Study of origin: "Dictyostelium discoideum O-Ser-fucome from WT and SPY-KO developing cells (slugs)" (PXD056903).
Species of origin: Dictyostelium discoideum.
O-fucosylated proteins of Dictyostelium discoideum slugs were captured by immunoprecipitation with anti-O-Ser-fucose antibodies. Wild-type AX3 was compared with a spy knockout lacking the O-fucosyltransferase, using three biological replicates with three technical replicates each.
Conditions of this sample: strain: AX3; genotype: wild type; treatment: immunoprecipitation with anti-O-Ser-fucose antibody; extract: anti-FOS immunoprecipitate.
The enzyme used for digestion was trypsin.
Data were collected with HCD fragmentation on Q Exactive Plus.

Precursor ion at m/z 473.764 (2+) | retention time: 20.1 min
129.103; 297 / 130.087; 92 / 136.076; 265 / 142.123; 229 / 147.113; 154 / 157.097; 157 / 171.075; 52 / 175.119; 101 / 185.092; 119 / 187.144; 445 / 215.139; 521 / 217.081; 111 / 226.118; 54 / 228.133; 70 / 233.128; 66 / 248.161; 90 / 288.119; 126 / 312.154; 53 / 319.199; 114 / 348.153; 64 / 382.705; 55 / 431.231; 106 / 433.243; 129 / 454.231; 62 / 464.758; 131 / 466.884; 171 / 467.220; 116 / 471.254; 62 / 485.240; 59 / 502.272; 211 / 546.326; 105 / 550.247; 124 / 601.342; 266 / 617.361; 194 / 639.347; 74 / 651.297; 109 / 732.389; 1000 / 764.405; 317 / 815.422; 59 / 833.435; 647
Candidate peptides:
1. ITDALNATK [secure]
PTMs: none; Intensity explained: 60%; Protein match: 60 kDa heat shock protein, mitochondrial (hspA, Q54J97); Neutral mass: 945.513 Da; Order not fixed by the main ion series: none
Fragment matches: 147.113 (y1); 248.161 (y2); 319.199 (y3); 433.243 (y4); 546.326 (y5); 617.361 (y6); 732.389 (y7); 833.435 (y8); 215.139 (b2); 129.103 (y1-H2O); 130.087 (y1-NH3); 815.422 (y8-H2O); 312.154 (b3-H2O); 187.144 (a2); 464.758 (precursor-H2O 2+); 217.081 (internal TD); 228.133 (internal LN); 288.119 (internal TDA)
Probable co-eluting peptide: SPYVNVNR, 2+, precursor 474.75. Ions: 175.119 (y1); 185.092 (b2); 348.153 (b3); 502.272 (y4); 601.342 (y5); 764.405 (y6)